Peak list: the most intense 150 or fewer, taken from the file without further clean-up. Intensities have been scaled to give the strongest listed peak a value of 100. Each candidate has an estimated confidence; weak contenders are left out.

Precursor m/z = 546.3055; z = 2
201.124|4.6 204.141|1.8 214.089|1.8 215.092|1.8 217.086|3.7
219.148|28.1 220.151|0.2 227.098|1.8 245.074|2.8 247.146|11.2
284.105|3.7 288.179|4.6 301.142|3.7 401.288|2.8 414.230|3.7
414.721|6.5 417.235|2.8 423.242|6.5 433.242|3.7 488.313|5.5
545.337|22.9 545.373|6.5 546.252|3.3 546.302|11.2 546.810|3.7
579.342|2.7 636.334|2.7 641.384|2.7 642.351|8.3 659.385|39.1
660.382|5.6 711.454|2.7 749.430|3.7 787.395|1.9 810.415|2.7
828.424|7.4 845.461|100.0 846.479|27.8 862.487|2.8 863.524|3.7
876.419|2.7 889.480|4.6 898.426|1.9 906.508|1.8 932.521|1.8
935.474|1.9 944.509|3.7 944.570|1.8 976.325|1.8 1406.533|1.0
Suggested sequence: FVWNGSLLR - 90%
Mods: none; Theoretical neutral mass: 1090.5924 Da; Error: +3.7 ppm; Explained intensity: 62%; Bonds covered: 4 of 8; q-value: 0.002
Annotation:
201.124 → SL internal
219.148 → a2
220.151 → a2 13C
247.146 → b2
401.288 → y3
414.230 → y7-H2O 2+
414.721 → y7-NH3 2+
423.242 → y7 2+
488.313 → y4
546.302 → prec 2+
641.384 → y6-H2O
642.351 → y6-NH3
659.385 → y6
828.424 → y7-NH3
845.461 → y7

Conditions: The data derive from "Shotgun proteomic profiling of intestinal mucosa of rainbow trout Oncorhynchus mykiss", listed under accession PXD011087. Source organism: Oncorhynchus mykiss. Experimental condition: material: posterior intestinal mucosa; treatment: Yersinia ruckeri biotype 2 (A7959-11) bath exposure; time: 3 days post exposure; extract: FASP tryptic digest. Digestion protease: trypsin. The instrument used was TripleTOF 5600.